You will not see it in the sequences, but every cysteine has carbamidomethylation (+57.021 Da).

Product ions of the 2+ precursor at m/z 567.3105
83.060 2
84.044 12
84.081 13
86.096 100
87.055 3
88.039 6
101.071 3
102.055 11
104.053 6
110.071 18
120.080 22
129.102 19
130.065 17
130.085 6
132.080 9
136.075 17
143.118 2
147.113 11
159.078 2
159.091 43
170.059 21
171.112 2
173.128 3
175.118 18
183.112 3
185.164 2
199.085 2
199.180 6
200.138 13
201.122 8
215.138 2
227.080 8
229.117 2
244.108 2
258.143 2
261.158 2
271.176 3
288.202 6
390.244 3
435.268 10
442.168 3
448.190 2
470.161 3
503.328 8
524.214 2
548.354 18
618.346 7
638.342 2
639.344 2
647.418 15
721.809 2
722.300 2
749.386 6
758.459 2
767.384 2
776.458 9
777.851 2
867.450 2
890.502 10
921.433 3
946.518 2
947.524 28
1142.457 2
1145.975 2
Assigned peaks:
175.118 y(1)
288.202 y(2)
435.268 y(3)
548.354 y(4)
647.418 y(5)
776.458 y(6)
890.502 y(7)
947.524 y(8)
244.108 b(2)
271.176 y(2)-17
758.459 y(6)-18
470.161 b(4)-17
201.122 int(EV-28)
229.117 int(EV)
261.158 int(LF)
84.044 immonium E-18
86.096 immonium L/I
87.055 immonium N
102.055 immonium E
120.080 immonium F
159.091 immonium W
What it could be:
* WGNEVLFLR (0.99)
Modifications: none
Elemental formula: C54H80N14O13
Monoisotopic mass: 1132.6029 Da
Backbone bonds with an ion: 8 of 8
Neutral mass: 1132.606 Da

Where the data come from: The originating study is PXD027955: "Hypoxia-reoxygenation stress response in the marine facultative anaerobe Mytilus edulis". Species of origin: Mytilus edulis. The proteins had been digested by trypsin. Instrument used: Q Exactive.